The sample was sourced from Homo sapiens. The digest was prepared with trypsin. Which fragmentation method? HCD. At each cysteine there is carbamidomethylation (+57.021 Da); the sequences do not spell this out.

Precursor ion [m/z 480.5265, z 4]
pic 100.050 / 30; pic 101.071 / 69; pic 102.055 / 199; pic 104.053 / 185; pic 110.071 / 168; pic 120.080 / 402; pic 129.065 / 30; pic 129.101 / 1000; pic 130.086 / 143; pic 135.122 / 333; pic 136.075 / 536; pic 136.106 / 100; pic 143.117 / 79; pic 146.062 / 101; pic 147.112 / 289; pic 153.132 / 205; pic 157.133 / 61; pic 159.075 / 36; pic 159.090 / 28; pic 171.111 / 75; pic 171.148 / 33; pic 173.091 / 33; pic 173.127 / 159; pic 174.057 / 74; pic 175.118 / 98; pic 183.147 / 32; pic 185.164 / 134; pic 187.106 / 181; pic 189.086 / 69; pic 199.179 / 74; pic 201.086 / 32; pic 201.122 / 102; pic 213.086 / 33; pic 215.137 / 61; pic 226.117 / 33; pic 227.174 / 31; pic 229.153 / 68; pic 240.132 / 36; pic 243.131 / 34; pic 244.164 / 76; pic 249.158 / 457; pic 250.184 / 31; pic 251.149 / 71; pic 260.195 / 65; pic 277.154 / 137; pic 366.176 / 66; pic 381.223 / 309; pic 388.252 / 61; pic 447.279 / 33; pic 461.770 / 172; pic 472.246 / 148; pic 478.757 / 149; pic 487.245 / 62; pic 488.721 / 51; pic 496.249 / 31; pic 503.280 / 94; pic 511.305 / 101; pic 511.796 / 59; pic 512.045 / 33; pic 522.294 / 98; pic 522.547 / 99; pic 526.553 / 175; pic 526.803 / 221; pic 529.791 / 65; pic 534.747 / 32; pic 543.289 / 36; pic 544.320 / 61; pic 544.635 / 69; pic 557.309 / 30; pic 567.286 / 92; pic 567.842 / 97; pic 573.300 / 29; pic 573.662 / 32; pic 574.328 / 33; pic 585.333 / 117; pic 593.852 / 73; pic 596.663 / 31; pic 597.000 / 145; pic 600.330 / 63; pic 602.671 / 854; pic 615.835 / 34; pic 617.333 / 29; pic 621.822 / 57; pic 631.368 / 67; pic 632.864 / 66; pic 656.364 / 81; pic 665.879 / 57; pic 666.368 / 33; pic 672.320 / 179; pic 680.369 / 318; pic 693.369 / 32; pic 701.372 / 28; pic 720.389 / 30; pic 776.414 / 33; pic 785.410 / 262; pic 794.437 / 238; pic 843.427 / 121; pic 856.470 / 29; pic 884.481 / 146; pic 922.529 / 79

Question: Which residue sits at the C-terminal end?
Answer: K = lysine.

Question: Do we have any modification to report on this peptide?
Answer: No modifications to list.

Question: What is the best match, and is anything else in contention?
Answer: ISRLDAELVKYKDQIK (prob. 0.99)

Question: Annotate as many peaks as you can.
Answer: 101.071 is imm(Q), 102.055 is imm(E), 129.101 is y1-H2O, 130.086 is y1-NH3, 136.075 is imm(Y), 147.112 is y1, 173.127 is a2, 201.122 is b2, 260.195 is y2, 388.252 is y3, 461.770 is y7^2+, 472.246 is int. SRLD, 503.280 is y4, 511.305 is y8^2+, 567.842 is y9^2+, 573.662 is y14^3+, 585.333 is b5, 602.671 is y15^3+, 631.368 is y5, 656.364 is b6, 776.414 is y6-H2O, 785.410 is b7, 794.437 is y6, 922.529 is y7

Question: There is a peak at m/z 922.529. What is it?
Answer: At m/z 922.529 the ion is y7, which denotes the last 7 residues (KYKDQIK), charge 1+.

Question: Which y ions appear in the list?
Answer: y1, y2, y3, y4, y5, y6, y7, y8, y9, y14 and y15.

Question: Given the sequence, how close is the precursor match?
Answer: Using the theoretical m/z of 480.5295, one obtains an error of -6.2 ppm.